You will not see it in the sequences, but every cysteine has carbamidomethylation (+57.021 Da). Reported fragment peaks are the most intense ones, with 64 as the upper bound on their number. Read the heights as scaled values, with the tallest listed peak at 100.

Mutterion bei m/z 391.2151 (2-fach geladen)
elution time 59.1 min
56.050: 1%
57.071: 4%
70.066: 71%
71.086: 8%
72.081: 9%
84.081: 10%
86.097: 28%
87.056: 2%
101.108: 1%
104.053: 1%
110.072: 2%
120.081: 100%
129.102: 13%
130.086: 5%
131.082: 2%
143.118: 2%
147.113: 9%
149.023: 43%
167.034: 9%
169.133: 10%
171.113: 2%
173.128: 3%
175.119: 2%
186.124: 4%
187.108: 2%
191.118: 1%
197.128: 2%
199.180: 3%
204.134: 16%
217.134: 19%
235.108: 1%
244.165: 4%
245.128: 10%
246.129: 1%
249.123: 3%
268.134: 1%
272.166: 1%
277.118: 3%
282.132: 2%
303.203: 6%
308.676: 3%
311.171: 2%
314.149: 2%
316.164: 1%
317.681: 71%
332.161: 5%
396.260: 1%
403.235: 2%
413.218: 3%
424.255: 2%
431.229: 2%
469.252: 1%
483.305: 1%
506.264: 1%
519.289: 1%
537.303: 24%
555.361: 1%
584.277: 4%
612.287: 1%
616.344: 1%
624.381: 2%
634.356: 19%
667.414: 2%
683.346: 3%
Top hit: FPFSVGK 95%
Elemental formula: C39H56N8O9; Error: -1.8 ppm; Intensity explained: 70%; Measured neutral mass: 780.416 Da
Peak labels:
mz,ion
147.113,y1
204.134,y2
303.203,y3
537.303,y5
634.356,y6
317.681,y6 2+
245.128,b2
129.102,y1-H2O
130.086,y1-NH3
186.124,y2-H2O
187.108,y2-NH3
519.289,y5-H2O
616.344,y6-H2O
308.676,y6-H2O 2+
217.134,a2
235.108,int. FS
314.149,int. PFS-H2O
332.161,int. PFS
431.229,int. PFSV
70.066,P immonium
72.081,V immonium
84.081,K-NH3 immonium
101.108,K immonium
120.081,F immonium

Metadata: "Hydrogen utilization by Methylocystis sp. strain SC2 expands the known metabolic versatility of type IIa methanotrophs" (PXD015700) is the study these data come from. Origin (species): Methylocystis hydrogenophila. Experimental condition: strain: SC2; material: cells. The digest was prepared with trypsin. Measured on Q Exactive.